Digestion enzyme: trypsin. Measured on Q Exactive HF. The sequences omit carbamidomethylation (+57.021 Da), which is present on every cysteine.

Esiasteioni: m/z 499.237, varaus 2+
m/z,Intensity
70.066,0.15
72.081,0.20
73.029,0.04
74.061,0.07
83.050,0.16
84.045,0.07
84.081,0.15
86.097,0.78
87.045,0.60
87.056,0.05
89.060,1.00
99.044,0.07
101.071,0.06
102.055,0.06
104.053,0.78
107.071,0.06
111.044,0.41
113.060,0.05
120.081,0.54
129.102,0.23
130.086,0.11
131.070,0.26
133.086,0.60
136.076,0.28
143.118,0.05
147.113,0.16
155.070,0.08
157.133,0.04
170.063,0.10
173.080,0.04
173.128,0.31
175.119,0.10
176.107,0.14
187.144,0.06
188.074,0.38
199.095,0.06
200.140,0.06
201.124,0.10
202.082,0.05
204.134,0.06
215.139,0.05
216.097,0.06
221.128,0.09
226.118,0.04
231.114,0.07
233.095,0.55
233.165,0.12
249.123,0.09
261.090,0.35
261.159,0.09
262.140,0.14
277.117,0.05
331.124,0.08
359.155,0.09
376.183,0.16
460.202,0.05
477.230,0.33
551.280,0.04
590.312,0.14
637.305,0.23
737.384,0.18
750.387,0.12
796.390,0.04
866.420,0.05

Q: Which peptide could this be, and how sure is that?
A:
- MEFLTNDK, probability 99%

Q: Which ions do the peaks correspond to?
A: imm T = 74.06; imm E-H2O = 84.05; imm K-NH3 = 84.08; imm L/I = 86.10; imm N = 87.06; imm E = 102.06; imm M = 104.05; imm F = 120.08; y(1)-H2O = 129.10; y(1)-NH3 = 130.09; y(1) = 147.11; a(2) = 233.10; b(2) = 261.09; y(2) = 262.14; int. TND = 331.12; y(3)-NH3 = 359.16; y(3) = 376.18; y(4)-NH3 = 460.20; y(4) = 477.23; y(5) = 590.31; y(6) = 737.38; y(7) = 866.42

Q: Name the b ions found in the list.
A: b2.

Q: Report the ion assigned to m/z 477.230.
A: Ion y(4) is the peak at m/z 477.230: the last 4 residues (TNDK), charge 1+.

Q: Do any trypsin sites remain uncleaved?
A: None.

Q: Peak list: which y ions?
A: y1, y2, y3, y4, y5, y6 and y7.